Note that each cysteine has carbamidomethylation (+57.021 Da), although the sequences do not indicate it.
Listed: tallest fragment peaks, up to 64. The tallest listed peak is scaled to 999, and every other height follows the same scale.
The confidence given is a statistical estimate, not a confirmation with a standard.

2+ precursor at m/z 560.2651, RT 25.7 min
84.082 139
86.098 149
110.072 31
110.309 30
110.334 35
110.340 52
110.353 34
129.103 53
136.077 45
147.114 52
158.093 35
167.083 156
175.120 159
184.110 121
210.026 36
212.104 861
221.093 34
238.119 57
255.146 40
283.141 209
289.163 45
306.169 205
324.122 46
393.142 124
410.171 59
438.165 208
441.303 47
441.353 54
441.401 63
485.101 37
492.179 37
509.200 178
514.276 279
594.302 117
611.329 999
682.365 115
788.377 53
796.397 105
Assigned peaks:
ion	m/z
y(1)-NH3	158.093
y(1)	175.120
internal PN-CO	184.110
internal PN	212.104
internal PNA	283.141
y(2)	289.163
y(5)++	306.169
b(3)	324.122
a(4)	410.171
b(4)	438.165
b(5)-NH3	492.179
b(5)	509.200
y(4)	514.276
y(5)-NH3	594.302
y(5)	611.329
y(6)	682.365
y(7)	796.397
Best match: [-17.0265]-QDPNAPPQNR [99%]
Mods: cyclisation to pyroglutamate on the N-terminus; Precursor error: +4.6 ppm; Bond coverage: 6 of 9; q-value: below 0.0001; Protein's organism: Homo sapiens; Stretches of unproven order: Q1-P3, P7-Q8

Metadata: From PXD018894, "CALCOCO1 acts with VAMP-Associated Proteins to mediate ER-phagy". The biological source of the sample is Homo sapiens. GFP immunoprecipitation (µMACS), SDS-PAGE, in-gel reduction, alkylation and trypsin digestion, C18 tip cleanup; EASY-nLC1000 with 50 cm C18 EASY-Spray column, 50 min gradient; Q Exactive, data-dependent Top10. Sample conditions: strain: Flp-In T-REx HEK293; material: cell lysate; genotype: stable expression of EGFP-CALCOCO1; treatment: bait: EGFP-CALCOCO1; extract: GFP immunoprecipitate. Digestion protease: trypsin. Peptides were fragmented with HCD and the spectra were recorded on Q Exactive.